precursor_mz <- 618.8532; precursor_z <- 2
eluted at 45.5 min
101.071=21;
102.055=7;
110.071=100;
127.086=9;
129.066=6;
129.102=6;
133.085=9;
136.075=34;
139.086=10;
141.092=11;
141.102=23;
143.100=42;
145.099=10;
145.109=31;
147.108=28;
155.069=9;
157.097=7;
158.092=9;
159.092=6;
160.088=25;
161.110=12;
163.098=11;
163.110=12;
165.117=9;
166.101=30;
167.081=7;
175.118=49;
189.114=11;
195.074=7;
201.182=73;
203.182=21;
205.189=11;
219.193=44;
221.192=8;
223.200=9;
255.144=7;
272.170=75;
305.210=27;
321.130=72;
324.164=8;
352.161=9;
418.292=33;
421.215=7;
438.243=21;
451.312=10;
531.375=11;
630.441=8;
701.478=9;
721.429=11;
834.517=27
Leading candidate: (+304.21)-LLVAPS(+79.97)PR (high, 98%)
Modified residues: an iTRAQ 8-plex tag on the N-terminus and phosphorylation on S6
Molecular formula: C46[13C]7H94N14[15N]O16P
Precursor mass error: -2.2 ppm
Matched intensity: 25%
Measured neutral mass: 1235.692 Da
Assignments: 175.118 y(1), 272.170 y(2), 418.292 b(1), 531.375 b(2), 630.441 b(3), 701.478 b(4), 158.092 y(1)-NH3, 255.144 y(2)-NH3, 438.243 y(4)-H3PO4, 721.429 y(7)-H3PO4, 305.210 cleaved tag

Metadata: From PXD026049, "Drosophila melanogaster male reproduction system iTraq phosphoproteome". The biological material was derived from Drosophila melanogaster. The sample: material: male reproductive system (testis, accessory gland, ejaculatory duct, ejaculatory bulb); extract: TiO2 phosphopeptide enrichment; mixed conditions: Wolbachia wMel-infected and uninfected males, 3 replicates each. The proteins had been digested by trypsin. These are HCD spectra acquired on Q Exactive HF.